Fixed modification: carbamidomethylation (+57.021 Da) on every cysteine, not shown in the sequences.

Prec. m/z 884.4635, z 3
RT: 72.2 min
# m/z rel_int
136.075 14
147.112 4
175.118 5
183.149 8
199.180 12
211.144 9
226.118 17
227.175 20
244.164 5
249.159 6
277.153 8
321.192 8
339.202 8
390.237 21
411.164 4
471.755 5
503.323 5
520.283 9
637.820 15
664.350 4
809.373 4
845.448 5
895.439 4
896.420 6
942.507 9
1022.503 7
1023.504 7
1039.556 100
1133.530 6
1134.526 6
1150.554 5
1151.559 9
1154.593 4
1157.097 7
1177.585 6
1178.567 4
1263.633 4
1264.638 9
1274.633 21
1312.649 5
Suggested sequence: LPQPPALSPTSLHSADPPPVLTMER
Confidence: 90%
Formula: C118H191N31O36S | Monoisotopic mass: 2650.3789 Da | Precursor mass error: -3.8 ppm | From protein: Piwi-like protein 2 (Piwil2, Q8CDG1) | Residues whose order the peaks leave open: L1-P2, P4-H13, S14-A15, P19-E24
Assignments:
175.118 y(1)
183.149 a(2)
211.144 b(2)
226.118 int(PQ)
321.192 b(3)-H2O
339.202 b(3)
411.164 int(HSAD)
471.755 y(8)++
520.283 y(9)++
845.448 y(7)
942.507 y(8)
1039.556 y(9)
1154.593 y(10)
1157.097 y(22)++
1312.649 y(12)

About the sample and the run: The biological source of the sample is Mus musculus. Sample details: material: male germ cells; fraction: fraction 4. The sample was digested using trypsin. Fragmentation was carried out by HCD, with Q Exactive HF as the instrument.